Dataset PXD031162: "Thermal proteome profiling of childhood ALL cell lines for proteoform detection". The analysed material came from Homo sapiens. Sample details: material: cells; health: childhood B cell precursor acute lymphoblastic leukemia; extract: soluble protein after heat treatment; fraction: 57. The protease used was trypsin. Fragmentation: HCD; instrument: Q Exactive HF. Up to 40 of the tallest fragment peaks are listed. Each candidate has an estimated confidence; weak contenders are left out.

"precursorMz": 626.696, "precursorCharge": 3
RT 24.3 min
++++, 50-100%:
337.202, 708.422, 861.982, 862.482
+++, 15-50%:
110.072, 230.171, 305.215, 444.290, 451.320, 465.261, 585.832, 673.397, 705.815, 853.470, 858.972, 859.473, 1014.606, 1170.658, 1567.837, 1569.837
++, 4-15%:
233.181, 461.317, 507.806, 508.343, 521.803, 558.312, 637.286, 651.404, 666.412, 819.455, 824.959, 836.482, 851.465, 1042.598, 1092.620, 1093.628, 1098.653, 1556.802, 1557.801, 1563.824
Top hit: (tmtpro)-RPDQQLQGE(me)GK(tmtpro) (very likely, 90%)
PTMs: a TMTpro tag on the N-terminus, methylation on E9 and a TMTpro tag on K11
Intensity explained: 39%
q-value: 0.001
Source protein: SERPINE1 mRNA-binding protein 1 (SERBP1, Q8NC51)
Residues: 112-122
Organism: Homo sapiens
Ions assigned:
451.320 y1 +K(tmtpro)
508.343 y2 +G
651.404 y3 +E(me)
708.422 y4 +G
836.482 y5 +Q
461.317 b1 +(tmtpro)-R
673.397 b3 +PD
337.202 b3²⁺
465.261 b5²⁺ +QQ
1042.598 b6 +L
521.803 b6²⁺
1170.658 b7 +Q
585.832 b7²⁺
819.455 y5-NH3
1014.606 a6
305.215 whole tag